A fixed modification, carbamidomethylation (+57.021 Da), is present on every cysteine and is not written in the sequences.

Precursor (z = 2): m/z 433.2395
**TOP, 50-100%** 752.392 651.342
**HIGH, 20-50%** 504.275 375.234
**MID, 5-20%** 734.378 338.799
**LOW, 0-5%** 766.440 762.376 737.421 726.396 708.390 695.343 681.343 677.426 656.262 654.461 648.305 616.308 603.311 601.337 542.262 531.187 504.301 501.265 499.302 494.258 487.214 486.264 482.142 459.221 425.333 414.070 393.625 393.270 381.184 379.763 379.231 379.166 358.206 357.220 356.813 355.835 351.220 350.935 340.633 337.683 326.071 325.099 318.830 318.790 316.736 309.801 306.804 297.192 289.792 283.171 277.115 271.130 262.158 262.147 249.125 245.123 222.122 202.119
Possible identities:
#1 ITFELSR	tentative, 50%
#2 LTFELSR	tentative, 50%
I/L variants: identical fragment masses.
Observed mass: 864.464 Da
Assigned peaks, taking the likeliest candidate:
245.123	y_2-NH3
262.147	y_2
277.115	FE internal
357.220	y_3-H2O
358.206	y_3-NH3
375.234	y_3
486.264	y_4-H2O
504.275	y_4
651.342	y_5
734.378	y_6-H2O
752.392	y_6

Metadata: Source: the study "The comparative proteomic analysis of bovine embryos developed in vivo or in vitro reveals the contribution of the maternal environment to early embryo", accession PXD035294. The sample was obtained from Bos taurus. Sample details: material: pool of 4 embryos; time: 4-6 cell stage. The digest was prepared with trypsin. Source instrument: timsTOF.